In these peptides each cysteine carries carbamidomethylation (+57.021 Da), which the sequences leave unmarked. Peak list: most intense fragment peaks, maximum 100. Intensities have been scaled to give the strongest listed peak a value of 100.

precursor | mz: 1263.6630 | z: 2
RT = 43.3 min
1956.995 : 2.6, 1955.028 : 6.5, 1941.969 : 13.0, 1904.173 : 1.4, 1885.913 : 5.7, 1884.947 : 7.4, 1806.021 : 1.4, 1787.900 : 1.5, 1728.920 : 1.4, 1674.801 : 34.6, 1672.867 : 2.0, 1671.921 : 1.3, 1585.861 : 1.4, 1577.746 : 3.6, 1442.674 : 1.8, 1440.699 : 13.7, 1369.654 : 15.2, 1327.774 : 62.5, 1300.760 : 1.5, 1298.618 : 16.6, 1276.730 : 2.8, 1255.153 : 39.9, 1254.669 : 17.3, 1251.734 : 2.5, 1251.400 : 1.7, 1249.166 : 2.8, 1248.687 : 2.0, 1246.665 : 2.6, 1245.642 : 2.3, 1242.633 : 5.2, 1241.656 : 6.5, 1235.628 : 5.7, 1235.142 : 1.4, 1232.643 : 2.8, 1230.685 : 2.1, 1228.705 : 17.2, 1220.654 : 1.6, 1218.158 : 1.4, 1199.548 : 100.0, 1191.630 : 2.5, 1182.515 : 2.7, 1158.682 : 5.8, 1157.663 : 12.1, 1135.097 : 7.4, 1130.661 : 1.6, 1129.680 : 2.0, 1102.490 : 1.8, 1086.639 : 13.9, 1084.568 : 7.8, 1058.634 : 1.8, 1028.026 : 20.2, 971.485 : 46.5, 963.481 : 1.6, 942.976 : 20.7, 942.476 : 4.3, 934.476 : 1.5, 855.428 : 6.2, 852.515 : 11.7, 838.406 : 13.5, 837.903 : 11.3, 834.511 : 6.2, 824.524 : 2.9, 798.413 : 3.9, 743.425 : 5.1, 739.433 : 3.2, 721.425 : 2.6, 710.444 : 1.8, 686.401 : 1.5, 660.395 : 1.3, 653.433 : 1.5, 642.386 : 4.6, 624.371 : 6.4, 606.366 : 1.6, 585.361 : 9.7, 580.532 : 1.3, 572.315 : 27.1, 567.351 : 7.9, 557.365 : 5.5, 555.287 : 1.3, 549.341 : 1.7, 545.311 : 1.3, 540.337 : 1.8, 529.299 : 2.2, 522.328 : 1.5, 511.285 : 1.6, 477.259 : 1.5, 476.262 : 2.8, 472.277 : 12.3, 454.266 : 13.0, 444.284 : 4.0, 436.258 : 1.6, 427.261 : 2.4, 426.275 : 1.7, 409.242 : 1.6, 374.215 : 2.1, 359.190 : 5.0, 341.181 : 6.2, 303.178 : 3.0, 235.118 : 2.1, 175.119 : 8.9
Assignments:
* 175.119 = y1
* 235.118 = internal PH
* 303.178 = y2
* 341.181 = b4-H2O
* 359.190 = b4
* 374.215 = y3
* 444.284 = a5
* 454.266 = b5-H2O
* 472.277 = b5
* 476.262 = internal PHAAV
* 555.287 = y5-NH3
* 557.365 = a6
* 567.351 = b6-H2O
* 572.315 = y5
* 585.361 = b6
* 624.371 = b7-H2O
* 642.386 = b7
* 721.425 = b8-H2O
* 739.433 = b8
* 798.413 = y7
* 824.524 = a9
* 834.511 = b9-H2O
* 837.903 = y16++
* 838.406 = y8-NH3
* 852.515 = b9
* 855.428 = y8
* 934.476 = y18-NH3++
* 942.476 = y9
* 942.976 = y18++
* 971.485 = y19++
* 1028.026 = y20++
* 1058.634 = a11
* 1084.568 = y21++
* 1086.639 = b11
* 1102.490 = y10
* 1129.680 = a12
* 1135.097 = y22++
* 1157.663 = b12
* 1182.515 = y11-NH3
* 1191.630 = y23++
* 1199.548 = y11
* 1228.705 = b13
* 1254.669 = p-H2O++
* 1255.153 = p-NH3++
* 1298.618 = y12
* 1327.774 = b14
* 1369.654 = y13
* 1440.699 = y14
* 1577.746 = y15
* 1671.921 = b17
* 1674.801 = y16
* 1728.920 = b18
* 1787.900 = y17
* 1884.947 = y18
* 1941.969 = y19
* 1955.028 = b20
Plausible peptides:
  SGLTLLGPLPHAAVPCSGPEPTAQR, 99%
Modifications: only the fixed ones; Calculated monoisotopic mass: 2525.3060 Da; Precursor error: +2.1 ppm; Measured neutral mass: 2525.311 Da; Order not shown by the fragments: S1-G2, P19-E20, P21-T22

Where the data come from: Sample details: run type: standard. Peptides were fragmented with HCD. The peptides are synthetic standards.